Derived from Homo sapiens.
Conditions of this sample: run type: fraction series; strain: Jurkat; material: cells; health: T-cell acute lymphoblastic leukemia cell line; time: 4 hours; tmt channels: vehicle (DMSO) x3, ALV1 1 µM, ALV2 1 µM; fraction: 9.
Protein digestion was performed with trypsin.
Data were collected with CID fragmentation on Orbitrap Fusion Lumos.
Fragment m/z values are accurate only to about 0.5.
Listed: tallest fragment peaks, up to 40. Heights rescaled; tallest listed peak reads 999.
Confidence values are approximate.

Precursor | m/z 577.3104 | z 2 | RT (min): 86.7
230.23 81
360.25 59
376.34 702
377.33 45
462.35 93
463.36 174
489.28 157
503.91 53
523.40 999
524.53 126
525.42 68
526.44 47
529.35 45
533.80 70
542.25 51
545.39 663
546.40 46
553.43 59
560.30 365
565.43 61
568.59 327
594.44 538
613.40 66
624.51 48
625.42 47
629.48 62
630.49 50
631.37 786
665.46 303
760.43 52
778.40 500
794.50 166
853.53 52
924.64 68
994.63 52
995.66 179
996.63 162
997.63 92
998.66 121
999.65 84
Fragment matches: 376.34: y1, 523.40: y2, 594.44: y3, 665.46: y4, 794.50: y5, 463.36: y6^2, 360.25: b3, 489.28: b4, 560.30: b5, 631.37: b6, 778.40: b7, 542.25: b5-18, 613.40: b6-18, 760.43: b7-18, 568.59: p-18^2, 377.33: y1 M+1, 524.53: y2 M+1
Top candidate: DLMEAAFK[TMT6plex]
Estimated probability: 0.99
Modified residues: a TMT 6/10/11-plex tag on K8
Elemental formula: C49[13C]4H85N10[15N]O15S
Monoisotopic mass: 1152.6052 Da
Precursor mass error: +0.9 ppm
Bonds covered: 6 of 7
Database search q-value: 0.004
Source protein: Midasin (MDN1, Q9NU22)
Position in protein: 147-154
Protein's organism: Homo sapiens
Measured neutral mass: 1152.606 Da
Residues the ladder does not order: D1-L2